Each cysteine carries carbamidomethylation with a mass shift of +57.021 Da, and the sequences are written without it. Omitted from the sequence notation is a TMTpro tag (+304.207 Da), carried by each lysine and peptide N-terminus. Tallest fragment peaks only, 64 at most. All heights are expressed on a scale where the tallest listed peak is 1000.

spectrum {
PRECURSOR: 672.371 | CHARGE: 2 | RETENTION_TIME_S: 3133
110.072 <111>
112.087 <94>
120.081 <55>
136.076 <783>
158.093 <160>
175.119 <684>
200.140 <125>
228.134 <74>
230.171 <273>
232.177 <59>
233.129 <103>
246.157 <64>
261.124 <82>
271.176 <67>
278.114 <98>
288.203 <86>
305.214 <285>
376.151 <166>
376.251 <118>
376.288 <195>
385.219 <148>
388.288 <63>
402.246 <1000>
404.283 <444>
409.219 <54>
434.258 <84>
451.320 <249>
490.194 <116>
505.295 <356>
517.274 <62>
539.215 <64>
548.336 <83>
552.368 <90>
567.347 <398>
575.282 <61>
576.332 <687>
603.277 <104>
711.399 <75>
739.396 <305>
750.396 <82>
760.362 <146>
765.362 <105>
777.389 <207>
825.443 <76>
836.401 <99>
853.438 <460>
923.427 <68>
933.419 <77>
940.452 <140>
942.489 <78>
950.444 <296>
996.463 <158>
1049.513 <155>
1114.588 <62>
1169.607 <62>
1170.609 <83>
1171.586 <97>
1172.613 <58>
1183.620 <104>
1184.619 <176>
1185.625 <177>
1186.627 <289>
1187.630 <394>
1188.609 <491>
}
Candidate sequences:
#1 VYPYDNLR | 99%
Calculated mass: 1342.7206 Da
Intensity explained: 46%
Bonds covered: 6 of 7
Interpreted peaks:
175.12 → y1
288.20 → y2
402.25 → y3
517.27 → y4
777.39 → y6
940.45 → y7
404.28 → b1
567.35 → b2
942.49 → b5
1169.61 → b7
158.09 → y1-NH3
271.18 → y2-NH3
385.22 → y3-NH3
760.36 → y6-NH3
923.43 → y7-NH3
376.29 → a1
376.15 → int. PYD
490.19 → int. PYDN
539.22 → int. YPYD
603.28 → int. PYDNL
112.09 → Imm-R-NH3
136.08 → Imm-Y
305.21 → tag ion
1170.61 → b7 isotope

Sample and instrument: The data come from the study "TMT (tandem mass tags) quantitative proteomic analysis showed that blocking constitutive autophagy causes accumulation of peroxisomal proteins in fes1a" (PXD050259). Material from Arabidopsis thaliana was analysed. Conditions of this sample: material: seedlings; medium: MS solid medium. The enzyme used for digestion was trypsin. These are HCD spectra acquired on Q Exactive HF.